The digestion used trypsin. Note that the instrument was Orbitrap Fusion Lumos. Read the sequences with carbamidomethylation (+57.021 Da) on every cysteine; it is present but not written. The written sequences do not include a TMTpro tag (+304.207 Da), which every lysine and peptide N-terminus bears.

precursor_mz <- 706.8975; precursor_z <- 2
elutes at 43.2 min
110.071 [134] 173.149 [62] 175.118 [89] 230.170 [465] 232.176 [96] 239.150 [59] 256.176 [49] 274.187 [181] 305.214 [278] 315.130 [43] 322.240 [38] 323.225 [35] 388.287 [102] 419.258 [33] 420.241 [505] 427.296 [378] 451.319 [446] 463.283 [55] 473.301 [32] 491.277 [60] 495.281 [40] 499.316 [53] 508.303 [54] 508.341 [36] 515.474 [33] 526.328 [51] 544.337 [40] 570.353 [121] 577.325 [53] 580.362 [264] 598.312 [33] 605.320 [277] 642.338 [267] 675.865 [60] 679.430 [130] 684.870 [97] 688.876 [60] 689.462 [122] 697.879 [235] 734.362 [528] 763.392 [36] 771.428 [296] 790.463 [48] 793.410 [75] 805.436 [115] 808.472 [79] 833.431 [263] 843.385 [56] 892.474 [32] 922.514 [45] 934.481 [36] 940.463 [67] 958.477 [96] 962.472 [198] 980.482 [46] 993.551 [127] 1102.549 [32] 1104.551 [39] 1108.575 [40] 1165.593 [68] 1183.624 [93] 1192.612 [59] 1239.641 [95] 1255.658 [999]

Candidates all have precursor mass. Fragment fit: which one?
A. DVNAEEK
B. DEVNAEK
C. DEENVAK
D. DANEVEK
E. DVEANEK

D
b and y ions matched to peaks: 6 for A, 6 for B, 4 for C, 12 for D and 6 for E.

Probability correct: 99%
Fragment ions: 305.21 is tag ion | 315.13 is internal ANE | 420.24 is b1 | 451.32 is y1 | 463.28 is a2 | 491.28 is b2 | 577.33 is a3 | 580.36 is y2 | 605.32 is b3 | 679.43 is y3 | 734.36 is b4 | 790.46 is y4-H2O | 805.44 is a5 | 808.47 is y4 | 833.43 is b5 | 922.51 is y5 | 934.48 is a6 | 962.47 is b6 | 993.55 is y6